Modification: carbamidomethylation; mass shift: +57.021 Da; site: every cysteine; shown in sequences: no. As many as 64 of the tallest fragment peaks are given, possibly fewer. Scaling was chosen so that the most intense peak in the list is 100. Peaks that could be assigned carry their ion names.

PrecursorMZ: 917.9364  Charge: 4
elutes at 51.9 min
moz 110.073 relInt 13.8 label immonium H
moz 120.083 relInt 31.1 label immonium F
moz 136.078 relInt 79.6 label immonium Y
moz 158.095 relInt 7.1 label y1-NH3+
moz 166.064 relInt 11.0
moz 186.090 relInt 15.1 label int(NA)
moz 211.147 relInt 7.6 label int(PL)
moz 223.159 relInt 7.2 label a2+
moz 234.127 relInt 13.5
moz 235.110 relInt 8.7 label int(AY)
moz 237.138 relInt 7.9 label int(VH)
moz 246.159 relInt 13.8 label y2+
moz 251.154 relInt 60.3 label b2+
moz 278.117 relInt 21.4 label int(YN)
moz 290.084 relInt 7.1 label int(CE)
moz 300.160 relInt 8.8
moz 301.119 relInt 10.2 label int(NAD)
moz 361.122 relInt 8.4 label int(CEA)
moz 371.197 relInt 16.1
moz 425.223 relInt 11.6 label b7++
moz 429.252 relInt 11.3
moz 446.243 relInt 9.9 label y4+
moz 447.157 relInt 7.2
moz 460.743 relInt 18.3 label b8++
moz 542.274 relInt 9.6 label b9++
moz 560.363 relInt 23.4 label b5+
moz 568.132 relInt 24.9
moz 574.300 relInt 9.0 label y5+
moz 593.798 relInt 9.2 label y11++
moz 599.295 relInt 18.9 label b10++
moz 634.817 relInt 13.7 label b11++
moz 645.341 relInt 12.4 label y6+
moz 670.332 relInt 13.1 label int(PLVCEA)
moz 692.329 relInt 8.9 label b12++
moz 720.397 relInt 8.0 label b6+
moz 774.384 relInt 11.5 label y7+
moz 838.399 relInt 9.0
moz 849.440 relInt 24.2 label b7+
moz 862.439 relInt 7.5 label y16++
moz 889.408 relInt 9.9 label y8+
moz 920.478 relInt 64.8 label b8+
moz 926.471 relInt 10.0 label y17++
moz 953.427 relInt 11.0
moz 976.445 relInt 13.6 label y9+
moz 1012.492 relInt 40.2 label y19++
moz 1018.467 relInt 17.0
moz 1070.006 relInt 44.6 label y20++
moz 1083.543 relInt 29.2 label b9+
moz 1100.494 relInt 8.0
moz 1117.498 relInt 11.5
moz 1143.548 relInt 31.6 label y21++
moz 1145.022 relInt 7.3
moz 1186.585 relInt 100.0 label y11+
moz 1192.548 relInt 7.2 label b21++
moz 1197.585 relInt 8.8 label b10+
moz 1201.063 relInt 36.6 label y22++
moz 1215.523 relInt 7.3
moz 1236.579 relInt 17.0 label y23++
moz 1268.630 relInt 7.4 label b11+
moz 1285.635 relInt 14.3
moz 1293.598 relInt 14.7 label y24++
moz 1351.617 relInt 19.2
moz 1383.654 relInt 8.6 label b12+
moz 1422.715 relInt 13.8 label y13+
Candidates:
1) LHPLVCEAYNADFDGDQMAVHVPLSDEAQAEAR	99%
Mods: only the fixed ones
Molecular formula: C157H238N44O54S2
Calculated monoisotopic mass: 3667.6671 Da
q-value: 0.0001
Order not shown by the fragments: L1-H2, P3-V5, G15-D16, M18-V20, P23-L24, A30-E31, A32-R33

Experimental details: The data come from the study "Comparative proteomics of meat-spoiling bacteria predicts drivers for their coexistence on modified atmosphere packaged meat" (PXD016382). Sample conditions: material: bacterial cells; medium: meat simulation medium; time: exponential growth phase. Proteolytic enzyme: trypsin. The spectra come from Q Exactive HF-X, and fragmentation was by HCD.